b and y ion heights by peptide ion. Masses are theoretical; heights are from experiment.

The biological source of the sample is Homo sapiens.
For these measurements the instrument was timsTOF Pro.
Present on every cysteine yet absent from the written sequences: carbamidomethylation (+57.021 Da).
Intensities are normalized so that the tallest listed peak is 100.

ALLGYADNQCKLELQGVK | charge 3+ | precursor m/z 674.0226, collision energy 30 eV
298.213	31	b3
355.234	15	b4
431.261	15	y4
518.297	39	b5
537.802	17	y9 2+
544.345	24	y5
658.853	55	y11 2+
673.388	31	y6
674.340	51	b12 2+
716.367	13	y12 2+
751.885	7	y13 2+
786.472	58	y7
833.417	34	y14 2+
859.433	6	b15 2+
861.928	100	y15 2+
914.567	22	y8
918.470	58	y16 2+
946.463	13	b9
1074.598	14	y9

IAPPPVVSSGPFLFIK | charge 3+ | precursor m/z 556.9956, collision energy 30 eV
382.739	90	y6 2+
476.287	15	b5
520.349	42	y4
575.355	83	b6
667.418	62	y5
674.424	100	b7
764.471	40	y6
908.524	78	y8
995.556	38	y9
1290.746	33	y12
1387.798	80	y13

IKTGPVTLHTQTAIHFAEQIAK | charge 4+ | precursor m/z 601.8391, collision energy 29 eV
242.186	59	b2
331.234	77	y3
349.216	40	b7 2+
459.293	27	y4
472.253	60	y8 2+
614.838	60	y11 2+
659.372	100	y6
674.883	44	b13 2+
697.424	28	b7
731.425	69	b14 2+
806.441	69	y7
904.986	68	y16 2+
943.500	32	y8
973.528	13	b18 2+
1127.621	29	y10
1228.668	33	y11

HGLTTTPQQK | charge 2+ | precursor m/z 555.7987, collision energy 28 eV
500.283	20	y4
601.330	53	y5
702.378	71	y6
803.426	67	y7
836.426	100	b8
973.531	69	y9